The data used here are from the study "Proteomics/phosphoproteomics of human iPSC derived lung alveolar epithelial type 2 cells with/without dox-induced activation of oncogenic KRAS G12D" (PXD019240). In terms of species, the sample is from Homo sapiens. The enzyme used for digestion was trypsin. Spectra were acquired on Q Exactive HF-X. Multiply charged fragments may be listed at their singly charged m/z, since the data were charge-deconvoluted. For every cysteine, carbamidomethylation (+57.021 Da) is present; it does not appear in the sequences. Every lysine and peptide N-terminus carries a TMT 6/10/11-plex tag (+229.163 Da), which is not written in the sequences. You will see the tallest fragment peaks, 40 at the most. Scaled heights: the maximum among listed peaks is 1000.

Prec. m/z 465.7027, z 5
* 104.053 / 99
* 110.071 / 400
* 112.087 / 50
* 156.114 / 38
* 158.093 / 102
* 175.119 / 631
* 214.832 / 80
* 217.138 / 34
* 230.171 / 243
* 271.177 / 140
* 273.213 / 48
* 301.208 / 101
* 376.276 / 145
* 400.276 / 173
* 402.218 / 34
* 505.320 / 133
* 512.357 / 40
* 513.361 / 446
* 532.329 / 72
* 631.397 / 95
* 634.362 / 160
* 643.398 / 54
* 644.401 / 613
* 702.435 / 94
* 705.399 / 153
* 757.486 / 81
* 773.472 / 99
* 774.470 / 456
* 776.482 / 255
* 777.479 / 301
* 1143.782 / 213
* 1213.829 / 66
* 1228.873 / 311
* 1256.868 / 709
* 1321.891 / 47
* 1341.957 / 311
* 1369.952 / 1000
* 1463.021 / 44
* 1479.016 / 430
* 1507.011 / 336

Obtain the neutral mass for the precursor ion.
The neutral mass is 2323.477 Da, from (m/z − 1.00728) × 5.

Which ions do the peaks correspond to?
376.28: y1 +K | 505.32: y2 +E | 634.36: y3 +E | 705.40: y4 +A | 301.21: b1 +A | 1143.78: b4 +KKQ | 1256.87: b5 +L | 1369.95: b6 +L | 1507.01: b7 +H | 273.21: a1 | 1228.87: a5 | 1341.96: a6 | 1479.02: a7 | 110.07: Imm-H | 230.17: cleaved tag

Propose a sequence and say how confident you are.
AKKQLLHLAEEK
Reliability: 99%
Alternatives: none

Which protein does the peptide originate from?
Vigilin (HDLBP, Q00341), residues 712 to 723.

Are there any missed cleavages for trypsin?
2 left uncut: after K2 and K3.

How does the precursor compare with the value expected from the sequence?
The theoretical m/z is 465.7025, which gives an error of +0.4 ppm.